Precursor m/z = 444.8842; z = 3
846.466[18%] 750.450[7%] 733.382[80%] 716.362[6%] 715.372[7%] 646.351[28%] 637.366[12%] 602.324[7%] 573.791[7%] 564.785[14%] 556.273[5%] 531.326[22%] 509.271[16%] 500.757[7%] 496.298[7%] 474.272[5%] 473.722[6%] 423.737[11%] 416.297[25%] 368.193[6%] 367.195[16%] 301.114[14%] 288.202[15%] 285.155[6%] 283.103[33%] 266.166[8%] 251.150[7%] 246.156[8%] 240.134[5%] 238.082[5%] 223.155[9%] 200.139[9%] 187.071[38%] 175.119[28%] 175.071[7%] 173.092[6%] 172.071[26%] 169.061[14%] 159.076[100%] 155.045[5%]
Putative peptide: DAEGNLSDDKLR [99%]
Formula: C53H89N17O23
Calculated monoisotopic mass: 1331.6317 Da
Error: -0.7 ppm
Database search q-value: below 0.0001
Protein's organism: Ruegeria pomeroyi
Measured neutral mass: 1331.631 Da
Identified fragments:
a2	159.076
b2-H2O	169.061
internal GN	172.071
y1	175.119
b2	187.071
y3-NH3²⁺	200.139
y4²⁺	266.166
internal EGN-H2O	283.103
internal GNL	285.155
y2	288.202
internal EGN	301.114
y6²⁺	367.195
y3	416.297
y7²⁺	423.737
y9-NH3²⁺	500.757
y9²⁺	509.271
y4	531.326
y10-H2O²⁺	564.785
y10²⁺	573.791
y5	646.351
y6-H2O	715.372
y6-NH3	716.362
y6	733.382
y7	846.466

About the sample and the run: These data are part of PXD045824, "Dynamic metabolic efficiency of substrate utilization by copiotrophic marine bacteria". The study covers Alteromonas macleodii and Ruegeria pomeroyi DSS-3. Conditions of this sample: strain: DSS-3; material: cells; medium: acetate. Peptides were produced with trypsin as the protease. Which instrument? Orbitrap Fusion.